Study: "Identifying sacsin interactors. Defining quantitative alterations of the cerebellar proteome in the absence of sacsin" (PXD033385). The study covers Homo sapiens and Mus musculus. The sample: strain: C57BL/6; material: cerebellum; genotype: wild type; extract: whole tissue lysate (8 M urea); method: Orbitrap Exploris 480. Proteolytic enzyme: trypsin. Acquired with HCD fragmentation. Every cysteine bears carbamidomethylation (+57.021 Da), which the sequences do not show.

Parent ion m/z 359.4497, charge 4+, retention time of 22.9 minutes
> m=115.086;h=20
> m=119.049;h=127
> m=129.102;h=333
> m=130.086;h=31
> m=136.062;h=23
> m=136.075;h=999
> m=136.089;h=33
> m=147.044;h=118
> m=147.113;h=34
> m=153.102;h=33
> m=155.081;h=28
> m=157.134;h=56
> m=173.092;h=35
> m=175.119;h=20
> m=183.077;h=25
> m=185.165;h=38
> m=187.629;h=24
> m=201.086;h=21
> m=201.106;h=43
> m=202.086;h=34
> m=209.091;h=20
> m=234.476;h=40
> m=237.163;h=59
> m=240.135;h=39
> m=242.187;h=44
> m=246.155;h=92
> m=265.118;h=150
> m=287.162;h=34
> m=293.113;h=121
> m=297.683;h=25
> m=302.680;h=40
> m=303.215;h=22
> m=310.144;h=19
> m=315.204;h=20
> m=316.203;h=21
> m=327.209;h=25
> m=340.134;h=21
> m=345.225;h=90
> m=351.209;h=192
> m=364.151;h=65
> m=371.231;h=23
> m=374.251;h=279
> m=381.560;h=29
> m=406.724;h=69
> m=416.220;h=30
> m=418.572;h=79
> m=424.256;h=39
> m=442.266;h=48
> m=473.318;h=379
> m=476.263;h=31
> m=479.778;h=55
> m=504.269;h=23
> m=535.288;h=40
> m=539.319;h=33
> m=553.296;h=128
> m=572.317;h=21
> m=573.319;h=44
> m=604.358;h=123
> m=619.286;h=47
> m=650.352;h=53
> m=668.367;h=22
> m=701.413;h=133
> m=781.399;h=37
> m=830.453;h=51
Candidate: YEALKEPMVARK, 99%
Modifications: none; Monoisotopic mass: 1433.7701 Da; Precursor error: -0.3 ppm; Bonds covered: 10 of 11; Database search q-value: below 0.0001; Measured neutral mass: 1433.770 Da; Order not fixed by the main ion series: Y1-E2
Peak labels:
147.113  y1
303.215  y2
374.251  y3
187.629  y3++
473.318  y4
237.163  y4++
604.358  y5
302.680  y5++
701.413  y6
351.209  y6++
234.476  y6+++
830.453  y7
479.778  y8++
381.560  y10+++
293.113  b2
364.151  b3
416.220  b7++
129.102  y1-H2O
130.086  y1-NH3
406.724  y7-H2O++
265.118  a2
173.092  int. EA-CO
183.077  int. EA-H2O
201.086  int. EA
242.187  int. LK
371.231  int. LKE
442.266  int. EALK
136.075  imm Y